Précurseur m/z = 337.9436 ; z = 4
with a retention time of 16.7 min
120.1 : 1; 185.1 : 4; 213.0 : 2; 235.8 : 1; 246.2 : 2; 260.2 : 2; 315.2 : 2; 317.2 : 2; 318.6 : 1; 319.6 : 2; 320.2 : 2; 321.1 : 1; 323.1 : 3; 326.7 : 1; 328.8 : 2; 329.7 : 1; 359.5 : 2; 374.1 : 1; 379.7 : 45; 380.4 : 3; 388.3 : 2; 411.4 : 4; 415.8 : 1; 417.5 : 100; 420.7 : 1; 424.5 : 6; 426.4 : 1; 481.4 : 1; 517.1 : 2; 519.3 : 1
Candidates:
* VIREGFKMAAAR: high, 99%
Mods: none
Error: +0.6 ppm
Matched intensity: 76%
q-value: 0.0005
Protein: 3-isopropylmalate dehydrogenase (leuB, P05645)
Measured neutral mass: 1347.745 Da
Order not shown by the fragments: R3-M8, A11-R12
Peak assignments: 246.2 is y2; 317.2 is y3; 379.7 is y10+++; 388.3 is y4; 417.5 is y11+++

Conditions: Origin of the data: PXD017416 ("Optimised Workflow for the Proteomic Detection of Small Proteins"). This one is from Bacillus subtilis subsp. subtilis str. 168. Sample conditions: strain: 168 trp+; material: cells (intracellular proteins); extract: Arg-C digest; method: LTQ Orbitrap Elite, CID. Fragmented using CID. Fragments were measured at unit resolution, so match them within 0.5 m/z.